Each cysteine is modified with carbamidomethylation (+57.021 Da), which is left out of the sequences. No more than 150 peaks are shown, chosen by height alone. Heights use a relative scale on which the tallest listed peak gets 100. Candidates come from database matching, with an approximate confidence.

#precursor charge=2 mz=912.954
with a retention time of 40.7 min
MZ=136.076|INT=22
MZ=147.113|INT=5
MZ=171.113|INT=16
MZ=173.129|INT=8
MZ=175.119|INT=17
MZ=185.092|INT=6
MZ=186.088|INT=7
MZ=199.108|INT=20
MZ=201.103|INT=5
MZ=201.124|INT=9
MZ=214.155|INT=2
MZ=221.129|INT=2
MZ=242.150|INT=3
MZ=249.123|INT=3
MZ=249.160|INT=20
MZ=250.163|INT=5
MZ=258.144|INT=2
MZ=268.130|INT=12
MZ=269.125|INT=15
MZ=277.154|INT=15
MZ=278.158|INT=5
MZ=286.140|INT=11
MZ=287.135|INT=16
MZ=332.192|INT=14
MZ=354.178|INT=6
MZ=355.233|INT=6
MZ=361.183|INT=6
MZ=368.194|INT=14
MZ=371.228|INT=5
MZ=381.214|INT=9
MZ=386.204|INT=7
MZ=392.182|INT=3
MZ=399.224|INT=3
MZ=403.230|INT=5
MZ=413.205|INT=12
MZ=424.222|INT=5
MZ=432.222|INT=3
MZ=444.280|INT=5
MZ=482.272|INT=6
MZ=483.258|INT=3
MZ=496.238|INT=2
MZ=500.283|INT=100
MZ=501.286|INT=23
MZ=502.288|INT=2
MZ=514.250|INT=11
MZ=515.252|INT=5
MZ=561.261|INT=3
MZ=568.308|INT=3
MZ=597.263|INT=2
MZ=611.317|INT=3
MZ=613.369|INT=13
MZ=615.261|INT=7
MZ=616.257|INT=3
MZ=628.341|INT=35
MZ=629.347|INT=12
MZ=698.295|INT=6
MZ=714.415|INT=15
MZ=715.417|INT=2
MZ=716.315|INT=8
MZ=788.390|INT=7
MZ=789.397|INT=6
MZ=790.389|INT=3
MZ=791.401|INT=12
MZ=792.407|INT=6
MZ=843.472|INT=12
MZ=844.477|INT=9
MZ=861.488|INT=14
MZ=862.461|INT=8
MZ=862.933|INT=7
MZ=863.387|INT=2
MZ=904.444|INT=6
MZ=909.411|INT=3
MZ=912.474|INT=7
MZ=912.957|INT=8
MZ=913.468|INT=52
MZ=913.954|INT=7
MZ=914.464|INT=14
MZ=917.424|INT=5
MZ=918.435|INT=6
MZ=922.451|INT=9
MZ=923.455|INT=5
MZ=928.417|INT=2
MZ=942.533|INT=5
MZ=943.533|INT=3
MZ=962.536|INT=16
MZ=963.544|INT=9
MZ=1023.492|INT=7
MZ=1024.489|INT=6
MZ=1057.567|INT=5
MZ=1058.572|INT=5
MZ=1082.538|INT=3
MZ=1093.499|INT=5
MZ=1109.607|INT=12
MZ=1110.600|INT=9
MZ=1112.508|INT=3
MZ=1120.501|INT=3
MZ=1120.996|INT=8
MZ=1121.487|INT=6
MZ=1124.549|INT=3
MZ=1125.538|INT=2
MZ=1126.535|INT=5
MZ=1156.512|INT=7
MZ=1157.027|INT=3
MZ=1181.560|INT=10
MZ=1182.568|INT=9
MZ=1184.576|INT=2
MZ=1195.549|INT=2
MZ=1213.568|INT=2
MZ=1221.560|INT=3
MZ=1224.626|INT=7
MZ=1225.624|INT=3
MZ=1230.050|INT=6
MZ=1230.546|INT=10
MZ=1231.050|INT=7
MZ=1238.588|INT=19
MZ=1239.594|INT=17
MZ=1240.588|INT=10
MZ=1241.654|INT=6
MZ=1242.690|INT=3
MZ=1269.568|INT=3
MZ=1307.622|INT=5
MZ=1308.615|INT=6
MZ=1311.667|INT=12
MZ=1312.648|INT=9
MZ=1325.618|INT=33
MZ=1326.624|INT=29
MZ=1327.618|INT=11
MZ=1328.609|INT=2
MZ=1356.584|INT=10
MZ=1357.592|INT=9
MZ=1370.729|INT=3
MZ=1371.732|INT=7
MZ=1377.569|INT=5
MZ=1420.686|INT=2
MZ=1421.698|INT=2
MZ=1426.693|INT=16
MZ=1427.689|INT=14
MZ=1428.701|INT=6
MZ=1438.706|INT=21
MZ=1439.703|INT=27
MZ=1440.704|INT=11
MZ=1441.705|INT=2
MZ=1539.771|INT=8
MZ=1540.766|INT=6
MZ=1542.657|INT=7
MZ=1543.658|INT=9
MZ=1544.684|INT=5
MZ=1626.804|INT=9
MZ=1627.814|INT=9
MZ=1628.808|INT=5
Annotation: 147.113 = y1; 332.192 = y3; 403.230 = y4; 500.283 = y5; 613.369 = y6; 714.415 = y7; 861.488 = y8; 962.536 = y9; 1109.607 = y10; 1224.626 = y11; 1311.667 = y12; 1426.693 = y13; 1539.771 = y14; 1626.804 = y15; 199.108 = b2; 286.140 = b3; 399.224 = b4; 514.250 = b5; 716.315 = b7; 863.387 = b8; 1325.618 = b12; 386.204 = y4-NH3; 483.258 = y5-NH3; 843.472 = y8-H2O; 268.130 = b3-H2O; 381.214 = b4-H2O; 496.238 = b5-H2O; 698.295 = b7-H2O; 1093.499 = b10-H2O; 1307.622 = b12-H2O; 171.113 = a2; 258.144 = a3; 371.228 = a4; 904.444 = prec-NH3^2+; 912.957 = prec^2+; 173.129 = int. SL-CO; 185.092 = int. PS; 186.088 = int. GQ; 201.124 = int. SL; 221.129 = int. FT-CO; 249.123 = int. FT; 354.178 = int. PAGQ; 413.205 = int. PSLD; 615.261 = int. PSLDSD; 501.286 = y5 M+1; 502.288 = y5 M+2; 515.252 = b5 M+1; 715.417 = y7 M+1; 844.477 = y8-H2O M+1; 963.544 = y9 M+1; 1225.624 = y11 M+1; 1308.615 = b12-H2O M+1; 1326.624 = b12 M+1; 1327.618 = b12 M+2; 1427.689 = y13 M+1; 1428.701 = y13 M+2; 1540.766 = y14 M+1; 1627.814 = y15 M+1; 1628.808 = y15 M+2
Match: TPSLDSDFTFTLPAGQK
Probability correct: 0.99
Mods: none
Molecular formula: C82H125N19O28
Calculated monoisotopic mass: 1823.8941 Da
Cleavages seen: 14 of 16
Protein's organism: Homo sapiens
Residues whose order the peaks leave open: T1-P2, G15-Q16

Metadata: Organism of origin: Homo sapiens. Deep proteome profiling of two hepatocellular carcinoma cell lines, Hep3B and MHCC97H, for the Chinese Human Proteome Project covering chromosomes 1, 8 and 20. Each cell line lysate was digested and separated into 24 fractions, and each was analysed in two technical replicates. Recorded for this sample: run type: fraction series; strain: Hep3B; material: cells; health: hepatocellular carcinoma; method: Q Exactive, data-dependent LC-MS/MS; fraction: fraction 9. The method of fragmentation was HCD.